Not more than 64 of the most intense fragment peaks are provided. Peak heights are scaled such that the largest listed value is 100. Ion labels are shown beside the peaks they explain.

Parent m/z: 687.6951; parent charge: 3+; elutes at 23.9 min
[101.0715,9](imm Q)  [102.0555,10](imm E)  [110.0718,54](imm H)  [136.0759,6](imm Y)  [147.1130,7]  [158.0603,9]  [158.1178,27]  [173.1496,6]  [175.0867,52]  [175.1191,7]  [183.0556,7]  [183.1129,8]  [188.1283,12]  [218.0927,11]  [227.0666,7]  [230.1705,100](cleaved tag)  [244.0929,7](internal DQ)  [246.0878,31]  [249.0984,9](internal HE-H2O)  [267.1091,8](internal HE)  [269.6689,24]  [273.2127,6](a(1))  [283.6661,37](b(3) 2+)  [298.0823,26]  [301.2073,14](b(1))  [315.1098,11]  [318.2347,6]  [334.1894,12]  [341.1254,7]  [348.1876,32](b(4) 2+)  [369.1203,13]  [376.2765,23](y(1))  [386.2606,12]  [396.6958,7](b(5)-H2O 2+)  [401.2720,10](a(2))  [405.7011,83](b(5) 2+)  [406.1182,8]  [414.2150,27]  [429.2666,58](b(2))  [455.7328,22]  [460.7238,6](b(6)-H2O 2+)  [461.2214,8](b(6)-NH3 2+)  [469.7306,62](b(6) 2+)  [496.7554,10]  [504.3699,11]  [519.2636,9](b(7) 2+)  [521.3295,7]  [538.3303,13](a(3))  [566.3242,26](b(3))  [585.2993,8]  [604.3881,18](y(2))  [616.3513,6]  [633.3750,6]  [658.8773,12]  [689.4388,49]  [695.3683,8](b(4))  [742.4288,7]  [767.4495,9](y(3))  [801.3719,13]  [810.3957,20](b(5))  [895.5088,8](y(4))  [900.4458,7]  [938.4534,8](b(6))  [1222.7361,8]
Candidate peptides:
1) (tmt)-AQHEDQVEQYK(succ)K(tmt), probability 90%
Chemical formula: C84[13C]8H143N21[15N]2O30; Calculated monoisotopic mass: 2060.0580 Da; Backbone bonds with an ion: 11 of 11; Measured neutral mass: 2060.063 Da; Stretches of unproven order: none

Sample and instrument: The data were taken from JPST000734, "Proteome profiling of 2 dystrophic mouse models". Organism(s): Mus musculus. Recorded for this sample: strain: C57BL/6 background; material: tibialis anterior muscle; health: mixed: healthy and Duchenne muscular dystrophy models; time: 80 weeks of age; multiplexed genotypes: wild type, mdx, mdx52 (3 mice each); fraction: IEF fraction 45. Cleaved with trypsin. The mass spectrometer used was Q Exactive, with HCD as the fragmentation method.